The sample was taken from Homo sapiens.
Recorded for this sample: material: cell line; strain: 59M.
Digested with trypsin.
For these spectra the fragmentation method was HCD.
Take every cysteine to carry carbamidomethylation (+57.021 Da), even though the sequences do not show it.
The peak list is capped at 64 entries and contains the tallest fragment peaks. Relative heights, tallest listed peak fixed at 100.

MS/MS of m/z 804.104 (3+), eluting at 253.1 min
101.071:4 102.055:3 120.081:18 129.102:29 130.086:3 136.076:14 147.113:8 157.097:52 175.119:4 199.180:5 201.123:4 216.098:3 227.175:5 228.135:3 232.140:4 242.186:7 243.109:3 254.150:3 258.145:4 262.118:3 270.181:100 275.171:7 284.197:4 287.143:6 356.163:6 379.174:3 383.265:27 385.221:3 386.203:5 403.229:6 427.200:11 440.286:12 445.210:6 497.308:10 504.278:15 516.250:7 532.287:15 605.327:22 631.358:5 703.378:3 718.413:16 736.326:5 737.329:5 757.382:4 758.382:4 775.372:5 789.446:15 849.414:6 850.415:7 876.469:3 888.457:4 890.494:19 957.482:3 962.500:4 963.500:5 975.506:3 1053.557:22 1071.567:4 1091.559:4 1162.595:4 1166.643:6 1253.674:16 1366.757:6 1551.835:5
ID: [+43.0058]-IILGGFSQGGALSLYTALTTQQK
P(correct): 0.99
Runners-up: nothing close
Calculated mass: 2409.2904 Da | Intensity explained: 77% | Cleavages seen: 18 of 22 | Protein: Acyl-protein thioesterase 1 (LYPLA1, O75608) | Species: Homo sapiens
Explained peaks:
101.071 4 Imm-Q
102.055 3 n/a
120.081 18 Imm-F
129.102 29 a1
130.086 3 y1-NH3
136.076 14 Imm-Y
147.113 8 y1
157.097 52 b1
175.119 4 n/a
199.180 5 internal IL-CO
201.123 4 internal LS
216.098 3 internal SQ
227.175 5 internal IL
228.135 3 internal LGG
232.140 4 n/a
242.186 7 a2
243.109 3 internal QGG
254.150 3 n/a
258.145 4 y2-NH3
262.118 3 internal GGF
270.181 100 b2
275.171 7 y2
284.197 4 internal ILG
287.143 6 n/a
356.163 6 n/a
379.174 3 n/a
383.265 27 b3
385.221 3 y3-H2O
386.203 5 y3-NH3
403.229 6 y3
427.200 11 n/a
440.286 12 b4
445.210 6 n/a
497.308 10 b5
504.278 15 y4
516.250 7 n/a
532.287 15 n/a
605.327 22 y5
631.358 5 n/a
703.378 3 n/a
718.413 16 y6
736.326 5 n/a
737.329 5 n/a
757.382 4 n/a
758.382 4 n/a
775.372 5 n/a
789.446 15 y7
849.414 6 n/a
850.415 7 n/a
876.469 3 n/a
888.457 4 n/a
890.494 19 y8
957.482 3 n/a
962.500 4 n/a
963.500 5 n/a
975.506 3 n/a
1053.557 22 y9
1071.567 4 n/a
1091.559 4 n/a
1162.595 4 n/a
1166.643 6 y10
1253.674 16 y11
1366.757 6 y12
1551.835 5 y15